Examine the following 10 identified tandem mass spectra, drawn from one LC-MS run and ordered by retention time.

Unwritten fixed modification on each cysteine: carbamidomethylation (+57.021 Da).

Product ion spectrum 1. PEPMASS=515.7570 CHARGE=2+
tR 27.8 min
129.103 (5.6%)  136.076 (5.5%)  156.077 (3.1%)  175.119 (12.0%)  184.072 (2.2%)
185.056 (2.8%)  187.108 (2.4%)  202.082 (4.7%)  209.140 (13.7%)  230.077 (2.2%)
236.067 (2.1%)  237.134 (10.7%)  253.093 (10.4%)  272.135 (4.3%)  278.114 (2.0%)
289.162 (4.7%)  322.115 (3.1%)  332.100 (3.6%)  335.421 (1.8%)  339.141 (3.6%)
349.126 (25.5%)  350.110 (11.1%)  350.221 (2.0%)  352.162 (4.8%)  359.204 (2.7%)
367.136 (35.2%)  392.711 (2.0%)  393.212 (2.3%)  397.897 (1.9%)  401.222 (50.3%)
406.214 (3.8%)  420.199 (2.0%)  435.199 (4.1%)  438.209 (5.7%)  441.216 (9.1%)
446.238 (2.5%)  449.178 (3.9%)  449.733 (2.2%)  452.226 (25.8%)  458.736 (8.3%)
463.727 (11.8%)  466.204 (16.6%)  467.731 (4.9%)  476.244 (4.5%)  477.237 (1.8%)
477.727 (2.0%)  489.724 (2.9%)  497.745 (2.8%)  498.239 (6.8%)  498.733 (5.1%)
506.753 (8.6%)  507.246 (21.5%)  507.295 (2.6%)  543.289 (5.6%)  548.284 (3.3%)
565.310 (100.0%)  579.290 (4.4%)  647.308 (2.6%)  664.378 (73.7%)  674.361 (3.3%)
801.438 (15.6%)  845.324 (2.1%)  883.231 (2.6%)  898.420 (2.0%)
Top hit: NDHVIYNR (confident, 99%)
Precursor mass error: +0.2 ppm
Precursor neutral mass: 1029.499 Da
Order not shown by the fragments: none
Fragment matches:
  565.310 y4
  664.378 y5
  401.222 y6^2
  367.136 b3
  452.226 y3
  349.126 b3-H2O
  507.246 precursor-NH3^2
  466.204 b4
  801.438 y6
  209.140 int. HV-CO
  175.119 y1
  350.110 b3-NH3
  237.134 int. HV
  253.093 int. DH
  506.753 precursor-H2O^2
  458.736 y7^2
  438.209 a4
  136.076 Y immonium
  352.162 int. DHV
  202.082 a2
  289.162 y2
  579.290 b5
  272.135 y2-NH3
  435.199 y3-NH3
  449.178 b4-NH3
  339.141 a3
  548.284 y4-NH3
  449.733 y7-H2O^2
  230.077 b2
  350.221 int. HVI
  392.711 y6-NH3^2
  278.114 int. YN

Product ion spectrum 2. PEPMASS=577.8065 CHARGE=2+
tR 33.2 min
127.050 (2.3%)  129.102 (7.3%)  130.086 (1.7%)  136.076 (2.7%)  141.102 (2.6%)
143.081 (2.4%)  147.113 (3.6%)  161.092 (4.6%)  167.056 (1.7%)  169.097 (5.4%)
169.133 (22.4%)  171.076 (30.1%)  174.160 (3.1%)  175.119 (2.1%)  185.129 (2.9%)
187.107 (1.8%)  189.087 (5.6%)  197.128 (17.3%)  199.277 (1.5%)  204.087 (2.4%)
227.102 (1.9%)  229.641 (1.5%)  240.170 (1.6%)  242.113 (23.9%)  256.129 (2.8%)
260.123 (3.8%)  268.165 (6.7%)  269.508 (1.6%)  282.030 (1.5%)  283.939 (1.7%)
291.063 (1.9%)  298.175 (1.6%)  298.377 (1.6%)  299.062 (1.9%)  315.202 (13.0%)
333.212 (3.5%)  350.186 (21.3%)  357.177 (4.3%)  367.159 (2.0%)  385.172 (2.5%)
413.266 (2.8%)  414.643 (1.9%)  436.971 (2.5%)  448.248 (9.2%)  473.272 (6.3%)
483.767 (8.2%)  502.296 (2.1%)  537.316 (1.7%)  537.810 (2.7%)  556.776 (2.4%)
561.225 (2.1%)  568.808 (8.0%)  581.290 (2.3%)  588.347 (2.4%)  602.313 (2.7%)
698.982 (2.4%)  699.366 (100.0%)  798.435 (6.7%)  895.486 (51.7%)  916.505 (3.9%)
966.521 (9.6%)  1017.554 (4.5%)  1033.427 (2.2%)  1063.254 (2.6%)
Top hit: TSAPVPESAPAK (confident, 99%)
Precursor mass error: +0.5 ppm
Precursor neutral mass: 1153.598 Da
Order not shown by the fragments: T1-S2, S8-A9, P10-A11
Fragment matches:
  699.366 y7
  895.486 y9
  171.076 b2-H2O
  242.113 b3-H2O
  169.133 int. PV-CO
  350.186 y7^2
  197.128 int. PV
  315.202 y3
  966.521 y10
  448.248 y9^2
  483.767 y10^2
  129.102 y1-H2O
  798.435 y8
  268.165 int. APV
  473.272 y5
  189.087 b2
  169.097 int. AP
  161.092 a2
  357.177 b4
  260.123 b3
  147.113 y1
  256.129 int. SAP
  602.313 y6
  141.102 int. AP-CO
  385.172 int. PESA
  581.290 int. PVPESA
  227.102 int. PE
  130.086 y1-NH3
  298.175 y3-NH3

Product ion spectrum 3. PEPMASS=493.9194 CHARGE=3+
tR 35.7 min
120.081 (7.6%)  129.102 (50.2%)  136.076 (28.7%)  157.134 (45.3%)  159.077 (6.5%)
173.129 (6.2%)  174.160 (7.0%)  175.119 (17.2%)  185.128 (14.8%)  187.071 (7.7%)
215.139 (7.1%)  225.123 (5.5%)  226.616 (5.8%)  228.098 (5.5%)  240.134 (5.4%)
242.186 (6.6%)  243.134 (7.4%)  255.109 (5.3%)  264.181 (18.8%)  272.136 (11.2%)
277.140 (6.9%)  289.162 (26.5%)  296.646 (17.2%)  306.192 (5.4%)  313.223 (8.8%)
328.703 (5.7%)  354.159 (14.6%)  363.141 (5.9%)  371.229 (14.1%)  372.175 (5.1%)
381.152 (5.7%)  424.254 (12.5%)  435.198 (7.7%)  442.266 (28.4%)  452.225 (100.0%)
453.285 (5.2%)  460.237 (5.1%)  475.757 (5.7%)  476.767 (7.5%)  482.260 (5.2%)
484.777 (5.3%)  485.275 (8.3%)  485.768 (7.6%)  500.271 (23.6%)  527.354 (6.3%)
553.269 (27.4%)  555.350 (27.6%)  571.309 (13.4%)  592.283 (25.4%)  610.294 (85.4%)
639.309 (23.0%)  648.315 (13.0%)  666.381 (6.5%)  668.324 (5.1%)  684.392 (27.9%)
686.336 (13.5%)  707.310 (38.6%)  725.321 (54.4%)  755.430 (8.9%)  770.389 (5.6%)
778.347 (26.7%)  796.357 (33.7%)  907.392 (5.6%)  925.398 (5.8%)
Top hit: ALKEIEADGTYNR (confident, 99%)
Precursor mass error: -0.1 ppm
Precursor neutral mass: 1478.736 Da
Order not shown by the fragments: A1-L2
Fragment matches:
  452.225 y3
  610.294 y5
  725.321 y6
  157.134 a2
  707.310 y6-H2O
  796.357 y7
  136.076 Y immonium
  442.266 b4
  684.392 b6
  555.350 b5
  553.269 y4
  778.347 y7-H2O
  289.162 y2
  592.283 y5-H2O
  500.271 int. KEIE
  639.309 y11-H2O^2
  175.119 y1
  296.646 y5-H2O^2
  185.128 b2
  354.159 y6-H2O^2
  371.229 int. LKE
  648.315 y11^2
  424.254 b4-H2O
  272.136 y2-NH3
  755.430 b7
  313.223 b3
  435.198 y3-NH3
  187.071 int. AD
  243.134 int. EI
  215.139 int. EI-CO
  277.140 y4^2
  242.186 int. LK
  666.381 b6-H2O
  159.077 int. GT
  527.354 a5
  925.398 y8
  226.616 y3^2
  907.392 y8-H2O
  225.123 int. EI-H2O
  372.175 int. EIE

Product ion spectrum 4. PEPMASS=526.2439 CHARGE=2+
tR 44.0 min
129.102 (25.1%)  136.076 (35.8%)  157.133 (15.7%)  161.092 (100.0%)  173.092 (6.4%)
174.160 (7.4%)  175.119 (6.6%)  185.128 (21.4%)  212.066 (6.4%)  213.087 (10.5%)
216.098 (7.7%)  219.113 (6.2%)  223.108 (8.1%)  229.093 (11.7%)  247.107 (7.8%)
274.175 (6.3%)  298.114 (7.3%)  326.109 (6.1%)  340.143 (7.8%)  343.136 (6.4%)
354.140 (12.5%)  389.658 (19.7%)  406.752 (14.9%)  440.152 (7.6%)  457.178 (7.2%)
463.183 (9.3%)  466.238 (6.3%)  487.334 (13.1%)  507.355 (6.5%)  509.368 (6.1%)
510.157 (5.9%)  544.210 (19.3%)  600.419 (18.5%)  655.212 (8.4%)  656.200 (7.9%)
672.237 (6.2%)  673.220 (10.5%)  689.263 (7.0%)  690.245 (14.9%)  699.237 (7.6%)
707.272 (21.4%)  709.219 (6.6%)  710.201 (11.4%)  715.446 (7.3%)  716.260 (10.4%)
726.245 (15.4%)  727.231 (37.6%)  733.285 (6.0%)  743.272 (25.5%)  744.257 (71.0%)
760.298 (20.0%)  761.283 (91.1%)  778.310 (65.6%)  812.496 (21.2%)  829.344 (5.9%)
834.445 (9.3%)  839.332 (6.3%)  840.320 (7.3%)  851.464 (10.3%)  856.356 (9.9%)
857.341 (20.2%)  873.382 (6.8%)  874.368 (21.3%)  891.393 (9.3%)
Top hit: NNNNSYALAA (confident, 99%)
Precursor mass error: +0.2 ppm
Protein match: Proteolysis tag peptide encoded by tmRNA Lacto_plant_CNRZ21 (tmRNA Lacto_plant_CNRZ21, V6CIM4)
Precursor neutral mass: 1050.473 Da
Order not shown by the fragments: none
Fragment matches:
  161.092 y2
  761.283 b7-NH3
  778.310 b7
  136.076 Y immonium
  185.128 int. AL
  707.272 b6
  874.368 b8-NH3
  760.298 b7-H2O
  544.210 b5
  157.133 int. AL-CO
  690.245 b6-NH3
  229.093 b2
  891.393 b8
  440.152 b4-NH3
  457.178 b4
  689.263 b6-H2O
  873.382 b8-H2O
  212.066 b2-NH3
  343.136 b3
  274.175 y3
  326.109 b3-NH3

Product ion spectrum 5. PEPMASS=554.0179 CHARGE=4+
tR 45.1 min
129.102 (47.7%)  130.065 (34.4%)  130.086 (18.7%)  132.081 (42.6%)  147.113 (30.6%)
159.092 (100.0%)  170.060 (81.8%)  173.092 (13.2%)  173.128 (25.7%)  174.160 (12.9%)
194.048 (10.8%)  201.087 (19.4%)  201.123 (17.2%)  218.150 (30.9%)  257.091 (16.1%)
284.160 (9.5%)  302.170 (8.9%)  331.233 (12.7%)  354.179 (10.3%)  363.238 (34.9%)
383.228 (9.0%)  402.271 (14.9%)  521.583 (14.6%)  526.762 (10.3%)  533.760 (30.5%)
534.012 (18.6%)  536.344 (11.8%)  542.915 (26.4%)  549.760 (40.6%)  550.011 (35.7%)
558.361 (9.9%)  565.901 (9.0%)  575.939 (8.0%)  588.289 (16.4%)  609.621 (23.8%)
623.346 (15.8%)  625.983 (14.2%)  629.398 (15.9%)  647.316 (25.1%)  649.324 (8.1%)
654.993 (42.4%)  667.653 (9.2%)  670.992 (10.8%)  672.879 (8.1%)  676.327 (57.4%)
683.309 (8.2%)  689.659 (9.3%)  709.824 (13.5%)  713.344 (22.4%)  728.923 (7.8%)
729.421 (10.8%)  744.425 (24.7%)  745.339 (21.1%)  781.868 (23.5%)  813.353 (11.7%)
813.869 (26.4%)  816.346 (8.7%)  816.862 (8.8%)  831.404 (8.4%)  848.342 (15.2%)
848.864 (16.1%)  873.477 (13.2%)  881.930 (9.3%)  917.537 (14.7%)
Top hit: WSLTVHANM(ox)M(ox)HEDAGVALAK (confident, 99%)
Precursor mass error: +0.9 ppm
Precursor neutral mass: 2212.042 Da
Order not shown by the fragments: N8-E12, G15-V16
Fragment matches:
  159.092 W immonium
  676.327 y19^3
  129.102 y1-H2O
  549.760 precursor-NH3^4
  550.011 precursor-NH3^4+i
  218.150 y2
  147.113 y1
  813.869 y15^2
  542.915 y15^3
  647.316 y18^3
  744.425 y8
  609.621 y17^3
  781.868 y15-CH4SO^2
  713.344 y14-CH4SO^2
  745.339 y14^2
  130.086 y1-NH3
  201.123 y2-NH3
  629.398 y7
  848.342 b15-NH3^2
  402.271 y4
  709.824 y13^2
  331.233 y3
  558.361 y6
  284.160 int. SLT-H2O
  302.170 int. SLT
  575.939 y16^3

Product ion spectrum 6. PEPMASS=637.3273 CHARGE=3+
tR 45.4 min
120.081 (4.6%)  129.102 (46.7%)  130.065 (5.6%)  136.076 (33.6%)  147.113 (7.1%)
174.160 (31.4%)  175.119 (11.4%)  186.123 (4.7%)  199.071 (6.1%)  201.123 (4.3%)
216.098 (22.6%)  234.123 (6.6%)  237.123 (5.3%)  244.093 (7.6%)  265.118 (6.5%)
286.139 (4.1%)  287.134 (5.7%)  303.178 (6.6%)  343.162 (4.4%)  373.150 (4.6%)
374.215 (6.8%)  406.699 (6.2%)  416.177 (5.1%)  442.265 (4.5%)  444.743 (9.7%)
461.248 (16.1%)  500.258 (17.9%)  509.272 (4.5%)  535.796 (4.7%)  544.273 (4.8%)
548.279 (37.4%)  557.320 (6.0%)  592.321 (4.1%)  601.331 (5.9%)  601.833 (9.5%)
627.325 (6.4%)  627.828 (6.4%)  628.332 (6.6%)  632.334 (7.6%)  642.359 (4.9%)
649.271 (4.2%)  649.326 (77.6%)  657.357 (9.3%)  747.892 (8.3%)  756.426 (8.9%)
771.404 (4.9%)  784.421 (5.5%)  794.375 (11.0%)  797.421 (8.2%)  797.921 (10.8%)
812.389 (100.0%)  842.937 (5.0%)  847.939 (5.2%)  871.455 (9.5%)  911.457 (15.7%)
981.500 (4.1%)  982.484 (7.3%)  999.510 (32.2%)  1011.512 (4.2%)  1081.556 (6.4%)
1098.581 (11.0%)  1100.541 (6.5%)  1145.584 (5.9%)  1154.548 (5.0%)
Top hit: TNAEKIVDQVYTSSAQR (confident, 99%)
Precursor mass error: +3.1 ppm
Precursor neutral mass: 1908.960 Da
Order not shown by the fragments: T1-N2
Fragment matches:
  812.389 y7
  649.326 y6
  548.279 y5
  136.076 Y immonium
  999.510 b9
  216.098 b2
  500.258 b9^2
  461.248 y4
  911.457 y8
  175.119 y1
  1098.581 b10
  794.375 y7-H2O
  871.455 b8
  657.357 b6
  756.426 b7
  747.892 y13^2
  244.093 int. DQ
  982.484 b9-NH3
  374.215 y3
  303.178 y2
  265.118 int. YT
  1081.556 b10-NH3
  406.699 y7^2
  199.071 b2-NH3
  287.134 b3
  237.123 int. YT-CO
  847.939 y15^2
  416.177 b4
  1154.548 y10
  544.273 b5
  442.265 int. AEKI
  343.162 int. VDQ
  981.500 b9-H2O

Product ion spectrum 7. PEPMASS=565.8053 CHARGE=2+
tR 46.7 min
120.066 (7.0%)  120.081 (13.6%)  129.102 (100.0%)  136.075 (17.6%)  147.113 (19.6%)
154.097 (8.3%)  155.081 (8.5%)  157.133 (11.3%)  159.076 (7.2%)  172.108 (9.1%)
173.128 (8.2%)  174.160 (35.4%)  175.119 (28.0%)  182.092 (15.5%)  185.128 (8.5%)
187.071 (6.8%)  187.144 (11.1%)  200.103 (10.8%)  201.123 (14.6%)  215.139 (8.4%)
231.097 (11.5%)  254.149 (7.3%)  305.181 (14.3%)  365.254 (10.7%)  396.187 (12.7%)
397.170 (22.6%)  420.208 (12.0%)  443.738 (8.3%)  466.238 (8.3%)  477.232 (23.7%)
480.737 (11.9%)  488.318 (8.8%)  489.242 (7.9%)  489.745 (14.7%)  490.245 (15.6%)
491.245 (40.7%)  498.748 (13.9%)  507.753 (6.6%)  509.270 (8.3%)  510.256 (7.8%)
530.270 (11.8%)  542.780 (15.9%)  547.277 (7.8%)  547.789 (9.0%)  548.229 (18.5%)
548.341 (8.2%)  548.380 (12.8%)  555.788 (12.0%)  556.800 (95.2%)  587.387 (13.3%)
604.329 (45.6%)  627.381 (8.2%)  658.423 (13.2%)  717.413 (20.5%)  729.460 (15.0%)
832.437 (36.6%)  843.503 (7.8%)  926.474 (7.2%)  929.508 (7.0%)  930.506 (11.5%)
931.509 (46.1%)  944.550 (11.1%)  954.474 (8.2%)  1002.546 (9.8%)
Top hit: QAVDLIADSAK (confident, 99%)
Precursor mass error: -1.6 ppm
Precursor neutral mass: 1129.596 Da
Order not shown by the fragments: S9-A10
Fragment matches:
  129.102 y1-H2O
  556.800 precursor-H2O^2
  931.509 y9
  604.329 y6
  491.245 y5
  832.437 y8
  397.170 b4-NH3
  717.413 y7
  147.113 y1
  182.092 b2-H2O
  201.123 y2-NH3
  305.181 y3
  396.187 b4-H2O
  420.208 y4
  157.133 int. IA-CO
  200.103 b2
  1002.546 y10
  172.108 a2
  185.128 int. IA
  509.270 b5-H2O
  510.256 b5-NH3
  159.076 int. SA
  187.071 int. AD

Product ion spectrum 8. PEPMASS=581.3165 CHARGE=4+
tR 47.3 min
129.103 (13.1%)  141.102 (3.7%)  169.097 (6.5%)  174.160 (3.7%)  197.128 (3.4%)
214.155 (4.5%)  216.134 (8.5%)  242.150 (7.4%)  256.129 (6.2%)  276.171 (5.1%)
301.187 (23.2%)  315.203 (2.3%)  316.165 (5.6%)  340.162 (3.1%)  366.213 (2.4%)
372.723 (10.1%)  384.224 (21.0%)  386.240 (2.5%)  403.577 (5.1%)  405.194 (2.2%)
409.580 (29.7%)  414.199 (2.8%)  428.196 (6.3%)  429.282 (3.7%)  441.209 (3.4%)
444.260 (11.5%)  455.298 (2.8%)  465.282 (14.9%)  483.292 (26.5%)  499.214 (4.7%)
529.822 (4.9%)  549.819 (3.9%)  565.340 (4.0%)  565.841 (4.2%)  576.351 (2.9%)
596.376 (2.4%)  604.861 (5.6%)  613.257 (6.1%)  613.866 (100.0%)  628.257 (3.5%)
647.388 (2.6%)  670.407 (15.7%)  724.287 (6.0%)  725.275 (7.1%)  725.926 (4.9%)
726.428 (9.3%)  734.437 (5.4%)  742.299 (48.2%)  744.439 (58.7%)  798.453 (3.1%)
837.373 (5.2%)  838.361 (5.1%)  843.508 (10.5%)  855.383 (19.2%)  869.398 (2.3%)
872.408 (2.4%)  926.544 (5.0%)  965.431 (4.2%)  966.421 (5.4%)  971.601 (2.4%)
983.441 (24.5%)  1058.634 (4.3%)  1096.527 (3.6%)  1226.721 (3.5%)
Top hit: NPQTGDEIQIPASKVPAFKPGK (fairly confident, 95%)
Precursor mass error: -0.5 ppm
Precursor neutral mass: 2321.237 Da
Order not shown by the fragments: N1-Q3, G5-D6, P20-K22
Fragment matches:
  613.866 y12^2
  744.439 y7
  742.299 b7
  409.580 y12^3
  483.292 int. PASKV
  983.441 b9
  301.187 y3
  384.224 int. PASK
  855.383 b8
  670.407 y13^2
  129.103 y1-H2O
  444.260 int. PAFK
  843.508 y8
  372.723 y7^2
  216.134 int. SK
  242.150 int. IQ
  725.275 b7-NH3
  169.097 int. PA
  256.129 int. PAS
  613.257 b6
  724.287 b7-H2O
  604.861 y12-H2O^2
  316.165 int. PAF
  966.421 b9-NH3
  734.437 y14^2
  837.373 b8-H2O
  838.361 b8-NH3
  276.171 int. FK
  529.822 y10^2
  725.926 y14-NH3^2
  499.214 int. PQTGD
  214.155 int. IQ-CO
  1058.634 y10
  565.841 y11^2+i
  965.431 b9-H2O
  565.340 y11^2
  429.282 y4
  141.102 int. PA-CO
  1096.527 b10
  1226.721 y12
  628.257 int. PQTGDE
  441.209 b4
  197.128 int. VP
  340.162 b3
  576.351 y5
  647.388 y6
  386.240 int. ASKV
  971.601 y9
  315.203 int. SKV

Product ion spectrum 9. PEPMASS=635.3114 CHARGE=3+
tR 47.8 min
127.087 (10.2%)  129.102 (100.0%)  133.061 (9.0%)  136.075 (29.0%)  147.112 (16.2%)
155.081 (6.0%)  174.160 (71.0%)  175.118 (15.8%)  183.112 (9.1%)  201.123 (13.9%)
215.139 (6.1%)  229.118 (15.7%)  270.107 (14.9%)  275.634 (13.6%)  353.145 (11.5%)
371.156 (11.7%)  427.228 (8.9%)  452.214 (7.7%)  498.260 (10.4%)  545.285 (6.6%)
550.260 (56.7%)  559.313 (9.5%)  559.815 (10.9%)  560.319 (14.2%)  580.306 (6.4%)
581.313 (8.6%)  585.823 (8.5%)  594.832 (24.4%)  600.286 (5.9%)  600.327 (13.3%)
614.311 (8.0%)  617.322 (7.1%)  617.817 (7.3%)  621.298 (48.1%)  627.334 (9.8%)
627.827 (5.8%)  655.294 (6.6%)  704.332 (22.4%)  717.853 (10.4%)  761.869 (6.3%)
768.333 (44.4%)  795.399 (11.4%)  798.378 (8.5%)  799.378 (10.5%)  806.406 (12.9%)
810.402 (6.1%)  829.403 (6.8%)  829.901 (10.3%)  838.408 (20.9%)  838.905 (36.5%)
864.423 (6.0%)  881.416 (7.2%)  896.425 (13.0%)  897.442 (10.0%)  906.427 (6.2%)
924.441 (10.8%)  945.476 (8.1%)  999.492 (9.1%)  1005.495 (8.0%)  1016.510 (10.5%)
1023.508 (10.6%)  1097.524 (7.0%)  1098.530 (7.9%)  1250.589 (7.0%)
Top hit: LDGPSGKGPDVLM(ox)APYDR (fairly confident, 90%)
Precursor mass error: -1.2 ppm
Precursor neutral mass: 1902.912 Da
Order not shown by the fragments: L1-D2, G3-S5, G6-D10, P15-D17
Fragment matches:
  550.260 y4
  621.298 y5
  768.333 y6
  838.905 y16^2+i
  136.075 Y immonium
  704.332 y6-CH4SO
  838.408 y16^2
  175.118 y1
  229.118 b2
  270.107 int. DGP
  201.123 a2
  275.634 y4^2
  806.406 y16-CH4SO^2
  924.441 b10
  1023.508 b11
  799.378 b16-NH3^2
  717.853 y13^2
  829.901 y16-NH3^2
  427.228 int. PSGKG
  1005.495 b11-H2O
  452.214 b5-H2O
  881.416 y7
  829.403 y16-H2O^2
  906.427 b10-H2O

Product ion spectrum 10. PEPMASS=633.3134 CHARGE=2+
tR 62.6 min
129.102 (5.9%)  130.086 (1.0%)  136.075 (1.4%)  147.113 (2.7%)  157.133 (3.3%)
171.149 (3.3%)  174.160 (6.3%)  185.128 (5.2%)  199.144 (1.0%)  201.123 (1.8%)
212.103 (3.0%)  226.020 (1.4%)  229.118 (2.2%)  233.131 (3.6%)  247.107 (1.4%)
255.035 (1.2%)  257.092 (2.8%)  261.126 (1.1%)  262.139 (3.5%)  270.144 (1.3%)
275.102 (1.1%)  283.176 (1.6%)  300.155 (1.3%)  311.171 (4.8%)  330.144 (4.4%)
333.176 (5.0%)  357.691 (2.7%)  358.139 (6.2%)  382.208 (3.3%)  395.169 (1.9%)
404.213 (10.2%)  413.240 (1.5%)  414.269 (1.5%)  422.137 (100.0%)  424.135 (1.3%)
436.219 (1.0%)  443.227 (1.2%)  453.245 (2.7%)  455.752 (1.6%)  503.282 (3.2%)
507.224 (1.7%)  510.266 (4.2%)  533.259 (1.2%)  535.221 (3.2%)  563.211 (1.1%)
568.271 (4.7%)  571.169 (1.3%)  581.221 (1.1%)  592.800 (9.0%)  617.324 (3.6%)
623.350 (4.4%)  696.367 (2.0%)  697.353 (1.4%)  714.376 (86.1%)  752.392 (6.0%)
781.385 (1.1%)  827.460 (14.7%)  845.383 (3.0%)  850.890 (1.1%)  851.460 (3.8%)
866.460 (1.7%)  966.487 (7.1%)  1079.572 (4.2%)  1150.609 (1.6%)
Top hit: QYM(ox)LPNVAADK (confident, 99%)
Precursor mass error: +0.1 ppm
Precursor neutral mass: 1264.612 Da
Order not shown by the fragments: Q1-M3
Fragment matches:
  422.137 b3-NH3
  714.376 y7
  827.460 y8
  404.213 y4
  129.102 y1-H2O
  333.176 y3
  311.171 int. PNV
  568.271 int. PNVAAD
  617.324 y6
  233.131 int. M(ox)L-CO
  262.139 y2
  382.208 int. PNVA
  503.282 y5
  535.221 b4-NH3
  212.103 int. PN
  845.383 b7-NH3
  453.245 int. PNVAA
  357.691 y7^2
  147.113 y1
  696.367 y7-H2O
  136.075 Y immonium
  697.353 y7-NH3
  275.102 b2-NH3
  261.126 int. M(ox)L
  130.086 y1-NH3
Probable second peptide in the scan: LALDVEIATYR, 2+, precursor 632.35. Ions: b2 185.128, b4 413.240, y4 510.266, y5 623.350, y6 752.392, y7 851.460, y8 966.487, y9 1079.572, y10 1150.609

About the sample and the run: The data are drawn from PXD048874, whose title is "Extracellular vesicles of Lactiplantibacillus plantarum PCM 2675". Proteins carried in extracellular vesicles of the probiotic Lactiplantibacillus plantarum PCM 2675 were identified by shotgun proteomics. Vesicles were isolated from cells grown on MRS agar, and two biological replicates were analysed; there is no comparison group in this dataset. Sample conditions: organism: Lactiplantibacillus plantarum; strain: PCM 2675; material: extracellular vesicles; medium: MRS agar. Enzyme: trypsin. For these measurements the instrument was Q Exactive HF.